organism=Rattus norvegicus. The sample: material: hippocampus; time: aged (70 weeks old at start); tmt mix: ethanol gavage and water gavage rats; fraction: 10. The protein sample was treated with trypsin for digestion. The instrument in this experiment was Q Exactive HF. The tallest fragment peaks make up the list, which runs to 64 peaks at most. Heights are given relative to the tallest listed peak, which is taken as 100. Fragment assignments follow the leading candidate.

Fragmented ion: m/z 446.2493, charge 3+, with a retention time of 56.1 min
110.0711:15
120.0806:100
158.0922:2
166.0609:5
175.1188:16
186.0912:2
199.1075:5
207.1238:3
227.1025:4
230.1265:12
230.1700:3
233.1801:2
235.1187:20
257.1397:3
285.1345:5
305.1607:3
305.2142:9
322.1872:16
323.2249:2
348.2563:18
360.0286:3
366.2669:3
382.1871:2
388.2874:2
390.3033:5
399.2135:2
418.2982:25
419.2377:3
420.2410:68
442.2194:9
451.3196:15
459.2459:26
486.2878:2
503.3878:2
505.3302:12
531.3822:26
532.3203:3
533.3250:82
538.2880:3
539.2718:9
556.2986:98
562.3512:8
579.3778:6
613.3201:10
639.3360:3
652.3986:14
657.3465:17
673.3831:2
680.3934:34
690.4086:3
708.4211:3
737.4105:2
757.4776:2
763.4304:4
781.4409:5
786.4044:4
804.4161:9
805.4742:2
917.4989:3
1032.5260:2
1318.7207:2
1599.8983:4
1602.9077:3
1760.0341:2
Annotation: {"110.0711": "imm(H)", "120.0806": "imm(F)", "158.0922": "y1-NH3", "175.1188": "y1", "199.1075": "int(TP)", "207.1238": "int(PH-CO)", "230.1265": "y3^2", "235.1187": "int(PH)", "257.1397": "int(HF-CO)", "285.1345": "int(HF)", "305.1607": "y2-NH3", "305.2142": "tag ion", "322.1872": "y2", "382.1871": "int(PHF)", "420.2410": "b1", "442.2194": "y3-NH3", "459.2459": "y3", "505.3302": "a2", "533.3250": "b2", "538.2880": "y4-H2O", "539.2718": "y4-NH3", "556.2986": "y4", "639.3360": "y5-H2O", "652.3986": "a3", "657.3465": "y5", "680.3934": "b3", "763.4304": "b4-H2O", "781.4409": "b4", "786.4044": "y6-H2O", "804.4161": "y6", "917.4989": "y7"}
Leading candidate: [TMTpro]-DLFTPHFR (firm)
Modifications: a TMTpro tag on the N-terminus; Molecular formula: C57[13C]7H94N14[15N]2O15; Theoretical neutral mass: 1335.7260 Da; Precursor mass error: +0.0 ppm; Matched intensity: 77%; Bond coverage: 7 of 7; From protein: Synaptic vesicle 2-related protein (Svop, Q9Z2I7); Location: 307-314; Neutral mass: 1335.726 Da